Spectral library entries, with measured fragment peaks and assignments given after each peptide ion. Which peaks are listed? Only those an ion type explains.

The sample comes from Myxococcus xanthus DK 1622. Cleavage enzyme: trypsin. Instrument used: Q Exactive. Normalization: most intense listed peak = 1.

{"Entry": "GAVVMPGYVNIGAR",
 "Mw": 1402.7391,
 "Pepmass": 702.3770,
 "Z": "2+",
 "mz": [104.053, 136.076, 155.081, 171.149, 175.119, 199.144, 200.139, 228.134, 299.207, 303.178, 318.144, 327.202, 430.248, 458.243, 473.759, 530.304, 629.374, 792.441, 849.457, 929.482, 946.509, 1077.551, 1176.619],
 "i": [0.041, 0.048, 0.035, 0.039, 0.070, 0.035, 0.038, 0.664, 0.128, 0.038, 0.034, 0.269, 0.049, 0.037, 0.184, 0.040, 0.053, 0.030, 0.084, 0.027, 1.000, 0.198, 0.063],
 "assignment": ["imm M", "imm Y", "internal PG", "internal VV-CO", "y1", "internal VV", "a3", "b3", "a4", "y3", "internal PGY", "b4", "a5", "b5", "y9²⁺", "y5", "y6", "y7", "y8", "y9-NH3", "y9", "y10", "y11"]}
Confidence: 0.99

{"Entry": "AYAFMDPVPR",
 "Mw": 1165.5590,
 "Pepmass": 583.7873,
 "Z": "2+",
 "mz": [120.081, 136.076, 175.119, 191.118, 207.113, 219.113, 235.107, 255.146, 272.172, 306.145, 468.293, 714.359, 861.426, 932.465],
 "i": [0.249, 0.705, 0.182, 0.121, 0.661, 0.082, 0.501, 0.089, 0.108, 0.229, 1.000, 0.144, 0.175, 0.256],
 "assignment": ["imm F", "imm Y", "y1", "internal AF-CO", "a2", "internal AF", "b2", "y2-NH3", "y2", "b3", "y4", "y6", "y7", "y8"]}
Confidence: 0.99